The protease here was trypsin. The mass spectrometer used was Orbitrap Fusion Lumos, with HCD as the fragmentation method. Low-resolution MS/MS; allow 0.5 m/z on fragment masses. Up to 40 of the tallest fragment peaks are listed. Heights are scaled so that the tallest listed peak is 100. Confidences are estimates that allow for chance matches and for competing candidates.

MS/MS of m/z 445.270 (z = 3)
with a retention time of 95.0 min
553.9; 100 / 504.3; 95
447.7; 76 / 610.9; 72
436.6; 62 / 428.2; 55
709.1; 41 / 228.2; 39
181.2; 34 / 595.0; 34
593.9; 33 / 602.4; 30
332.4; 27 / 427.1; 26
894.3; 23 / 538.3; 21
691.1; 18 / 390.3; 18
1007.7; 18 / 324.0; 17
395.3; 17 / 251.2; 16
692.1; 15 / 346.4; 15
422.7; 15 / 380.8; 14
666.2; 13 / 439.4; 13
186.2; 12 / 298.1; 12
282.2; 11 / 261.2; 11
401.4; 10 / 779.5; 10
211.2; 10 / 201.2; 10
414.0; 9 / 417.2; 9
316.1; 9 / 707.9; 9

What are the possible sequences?
LNVLDLQHLIR 99%

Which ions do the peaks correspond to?
  553.9 y9(2+)
  504.3 y8(2+)
  447.7 y7(2+)
  610.9 y10(2+)
  228.2 b2
  538.3 y4
  390.3 y6(2+)
  1007.7 y8
  401.4 y3
  779.5 y6
  211.2 b2-17
  201.2 y3(2+)

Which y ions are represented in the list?
y3, y4, y6, y7, y8, y9 and y10.

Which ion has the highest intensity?
m/z 553.9: y9(2+), the last 9 residues (VLDLQHLIR), charge 2+.